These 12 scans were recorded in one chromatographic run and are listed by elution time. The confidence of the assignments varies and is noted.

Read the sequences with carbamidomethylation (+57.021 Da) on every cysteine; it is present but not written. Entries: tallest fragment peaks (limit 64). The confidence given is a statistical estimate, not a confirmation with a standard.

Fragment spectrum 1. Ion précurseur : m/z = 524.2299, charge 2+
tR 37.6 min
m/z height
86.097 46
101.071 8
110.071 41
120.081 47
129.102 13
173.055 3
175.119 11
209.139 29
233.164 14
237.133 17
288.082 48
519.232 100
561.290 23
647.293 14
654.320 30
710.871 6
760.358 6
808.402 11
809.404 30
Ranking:
* DGDLQPSCR 99%
Precursor mass error: +0.1 ppm
Share of listed intensity explained: 46%
Fragment assignments: 175.119 y1, 519.232 y4, 647.293 y5, 173.055 b2, 288.082 b3, 86.097 Imm-L/I, 101.071 Imm-Q

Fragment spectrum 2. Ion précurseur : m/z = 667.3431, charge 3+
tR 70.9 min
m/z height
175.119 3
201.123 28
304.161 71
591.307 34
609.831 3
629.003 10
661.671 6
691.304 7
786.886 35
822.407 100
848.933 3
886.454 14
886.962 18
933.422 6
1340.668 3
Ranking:
* DLKANGNRVVLEGNTDER 90%
Precursor mass error: -0.4 ppm
Share of listed intensity explained: 98%
Fragment assignments: 175.119 y1, 304.161 y2, 691.304 y6, 933.422 y8, 786.886 y14²⁺, 822.407 y15²⁺, 886.454 y16²⁺, 591.307 y16³⁺, 629.003 y17³⁺, 848.933 b16²⁺, 201.123 a2, 661.671 parent-NH3³⁺, 886.962 y16²⁺ 13C

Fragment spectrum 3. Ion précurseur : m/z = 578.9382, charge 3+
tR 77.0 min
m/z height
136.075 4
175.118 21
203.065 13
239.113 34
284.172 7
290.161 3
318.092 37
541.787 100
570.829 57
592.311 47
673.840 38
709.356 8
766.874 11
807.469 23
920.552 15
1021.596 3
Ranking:
* SDDAYTPGGLAGSRPDR 90%
Precursor mass error: -2.4 ppm
Share of listed intensity explained: 66%
Fragment assignments: 175.118 y1, 541.787 y11²⁺, 592.311 y12²⁺, 673.840 y13²⁺, 709.356 y14²⁺, 766.874 y15²⁺, 203.065 b2, 318.092 b3, 136.075 Imm-Y

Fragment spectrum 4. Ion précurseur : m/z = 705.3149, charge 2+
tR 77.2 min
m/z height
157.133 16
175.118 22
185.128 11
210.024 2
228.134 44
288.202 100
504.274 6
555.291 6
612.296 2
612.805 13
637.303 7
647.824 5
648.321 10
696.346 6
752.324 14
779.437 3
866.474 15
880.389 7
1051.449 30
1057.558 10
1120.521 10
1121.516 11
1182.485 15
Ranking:
* LNMGNQDNNSFR 99%
Precursor mass error: -0.1 ppm
Share of listed intensity explained: 38%
Fragment assignments: 175.118 y1, 637.303 y5, 752.324 y6, 880.389 y7, 1051.449 y9, 1182.485 y10, 228.134 b2
Likely interfering peptide: IADNQSFKTDLR [z=2] - 185.128 b2, 288.202 y2, 504.274 y4, 779.437 y6, 866.474 y7, 1120.521 b10

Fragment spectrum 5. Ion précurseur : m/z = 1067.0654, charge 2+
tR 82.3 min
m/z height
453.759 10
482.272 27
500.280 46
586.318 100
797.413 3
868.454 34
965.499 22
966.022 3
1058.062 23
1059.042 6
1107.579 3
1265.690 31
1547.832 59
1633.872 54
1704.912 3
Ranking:
* KGDKAPAEAPAAQAQLPLGDGK 90%
Precursor mass error: -3.0 ppm
Share of listed intensity explained: 95%
Fragment assignments: 586.318 y6, 1265.690 y13, 1633.872 y17, 1704.912 y18, 500.280 b5, 797.413 b8, 868.454 b9, 965.499 b10, 1107.579 b12, 1547.832 b16, 482.272 b5-H2O, 1058.062 parent-H2O²⁺

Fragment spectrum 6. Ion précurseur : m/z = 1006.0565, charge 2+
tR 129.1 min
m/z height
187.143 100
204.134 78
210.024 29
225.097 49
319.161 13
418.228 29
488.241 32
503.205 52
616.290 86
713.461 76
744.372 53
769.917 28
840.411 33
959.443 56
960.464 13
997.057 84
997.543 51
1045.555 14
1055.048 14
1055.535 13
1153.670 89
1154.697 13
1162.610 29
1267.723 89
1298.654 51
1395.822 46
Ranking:
* HSFMIKNPTEIPEVLKK 90%
Precursor mass error: +0.6 ppm
Share of listed intensity explained: 62%
Fragment assignments: 713.461 y6, 1153.670 y10, 1267.723 y11, 1395.822 y12, 225.097 b2, 503.205 b4, 616.290 b5, 744.372 b6, 1298.654 b11, 840.411 b7-H2O, 997.057 parent-H2O²⁺, 997.543 parent-NH3²⁺

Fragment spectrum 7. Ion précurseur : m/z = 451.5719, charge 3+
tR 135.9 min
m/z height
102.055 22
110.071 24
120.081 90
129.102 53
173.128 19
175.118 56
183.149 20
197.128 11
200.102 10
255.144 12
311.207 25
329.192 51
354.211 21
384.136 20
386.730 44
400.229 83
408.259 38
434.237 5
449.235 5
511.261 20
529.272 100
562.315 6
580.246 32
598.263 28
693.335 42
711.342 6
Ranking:
* DMHITLIEAGPR 50%
* DMHITIIEAGPR 50%
The sequence fits with Ile and with Leu.
Fragment assignments for the first candidate: 175.118 y1, 329.192 y3, 400.229 y4, 529.272 y5, 384.136 b3, 598.263 b5, 711.342 b6, 255.144 y2-NH3, 511.261 y5-H2O, 693.335 b6-H2O, 102.055 Imm-E, 110.071 Imm-H

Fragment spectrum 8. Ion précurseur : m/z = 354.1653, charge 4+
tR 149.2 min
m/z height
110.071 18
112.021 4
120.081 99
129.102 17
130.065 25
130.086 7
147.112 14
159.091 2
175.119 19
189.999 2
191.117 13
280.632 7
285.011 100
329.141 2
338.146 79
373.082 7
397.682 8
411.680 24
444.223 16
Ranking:
* HGDLHDFMQWK 90%
Precursor mass error: +1.8 ppm
Share of listed intensity explained: 62%
Fragment assignments: 147.112 y1, 280.632 b5²⁺, 338.146 b6²⁺, 411.680 b7²⁺, 129.102 y1-H2O, 130.086 y1-NH3, 444.223 y3-NH3, 329.141 b6-H2O²⁺, 110.071 Imm-H, 120.081 Imm-F, 159.091 Imm-W

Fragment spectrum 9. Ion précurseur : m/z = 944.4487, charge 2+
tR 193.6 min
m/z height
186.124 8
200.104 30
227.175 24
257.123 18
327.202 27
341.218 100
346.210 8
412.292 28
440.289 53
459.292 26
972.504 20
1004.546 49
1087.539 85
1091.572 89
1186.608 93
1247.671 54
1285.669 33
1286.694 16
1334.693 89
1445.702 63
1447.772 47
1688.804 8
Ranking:
* AQGWCVVDQELEQGLR 90%
Precursor mass error: -6.2 ppm
Share of listed intensity explained: 36%
Fragment assignments: 972.504 y8, 1087.539 y9, 1186.608 y10, 1285.669 y11, 1445.702 y12, 1688.804 y14, 200.104 b2, 257.123 b3

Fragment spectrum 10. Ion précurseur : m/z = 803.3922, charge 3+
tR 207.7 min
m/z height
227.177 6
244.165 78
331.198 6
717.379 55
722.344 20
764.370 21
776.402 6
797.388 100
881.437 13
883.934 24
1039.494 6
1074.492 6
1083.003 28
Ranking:
* [Gln->pyro-Glu]-QRELLEELRDSLEGDSSHSPK 60%
Fragment assignments: 244.165 y2, 331.198 y3, 764.370 y14²⁺, 881.437 b7, 883.934 b15²⁺, 1039.494 b18²⁺, 1083.003 b19²⁺, 1074.492 b19-NH3²⁺, 797.388 parent-H2O³⁺, 227.177 LL internal

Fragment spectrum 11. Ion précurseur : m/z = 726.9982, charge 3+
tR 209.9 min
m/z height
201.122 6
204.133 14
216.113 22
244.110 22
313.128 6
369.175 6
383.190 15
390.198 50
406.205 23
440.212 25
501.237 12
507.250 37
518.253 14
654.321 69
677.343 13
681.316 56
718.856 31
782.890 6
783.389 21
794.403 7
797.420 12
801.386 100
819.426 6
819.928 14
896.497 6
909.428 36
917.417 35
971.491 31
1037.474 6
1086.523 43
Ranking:
* GWSLFYMEQQDLYQGEGK 90%
Precursor mass error: -0.0 ppm
Share of listed intensity explained: 33%
Fragment assignments: 204.133 y2, 390.198 y4, 518.253 y5, 681.316 y6, 794.403 y7, 909.428 y8, 1037.474 y9, 244.110 b2, 501.237 y5-NH3, 313.128 b3-H2O, 216.113 a2

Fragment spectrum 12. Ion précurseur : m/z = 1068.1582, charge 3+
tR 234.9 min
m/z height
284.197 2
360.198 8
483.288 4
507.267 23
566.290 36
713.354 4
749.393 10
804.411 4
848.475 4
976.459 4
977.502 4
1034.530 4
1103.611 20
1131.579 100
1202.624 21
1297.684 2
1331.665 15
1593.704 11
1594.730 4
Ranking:
* AIVAGASCVMMGSMFAGTEEAPGEVELFQGR 90%
Precursor mass error: -2.4 ppm
Share of listed intensity explained: 82%
Fragment assignments: 360.198 y3, 507.267 y4, 749.393 y6, 848.475 y7, 977.502 y8, 1034.530 y9, 1131.579 y10, 566.290 y10²⁺, 1202.624 y11, 1331.665 y12, 284.197 b3, 483.288 b6

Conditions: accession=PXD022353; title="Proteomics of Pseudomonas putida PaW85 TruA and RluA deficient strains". Taxon: Pseudomonas putida KT2440. The study asks how loss of the tRNA pseudouridine synthases TruA or RluA changes the proteome of Pseudomonas putida, in relation to an elevated mutation frequency. Wild-type, truA deletion and rluA deletion strains were grown in three independent cultures each to mid-log phase and compared by label-free whole-cell proteomics. Sample conditions: strain: PaW85 (KT2440 isogenic); material: whole cells; genotype: rluA deletion; medium: M9 glucose + casamino acids; time: mid-log phase. Protease used: trypsin. The measurements were made on LTQ Orbitrap XL.